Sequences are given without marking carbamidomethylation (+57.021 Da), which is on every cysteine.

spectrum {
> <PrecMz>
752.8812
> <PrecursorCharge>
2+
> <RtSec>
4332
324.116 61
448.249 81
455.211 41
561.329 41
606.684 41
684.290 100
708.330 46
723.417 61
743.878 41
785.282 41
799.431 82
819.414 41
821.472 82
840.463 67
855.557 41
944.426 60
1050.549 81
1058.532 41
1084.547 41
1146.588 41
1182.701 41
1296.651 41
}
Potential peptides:
* [Gln->pyro-Glu]-QTELNDFLLDVSK | highly likely
Mods: cyclisation to pyroglutamate on the N-terminus | Chemical formula: C67H105N15O24 | Calculated monoisotopic mass: 1503.7457 Da | Precursor mass error: +1.4 ppm | Explained intensity: 52% | Backbone bonds with an ion: 4 of 12 | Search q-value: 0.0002 | Neutral mass: 1503.748 Da
Peak annotations: 684.290 is b6, 821.472 is y7, 448.249 is y4, 1050.549 is y9, 324.116 is b3-H2O, 944.426 is b8, 455.211 is b4, 561.329 is y5, 743.878 is precursor-H2O²⁺, 1146.588 is y10-NH3

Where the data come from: Sample organism: Mus musculus. Recorded for this sample: time: adult. Digest: trypsin. MS instrument: TripleTOF 5600.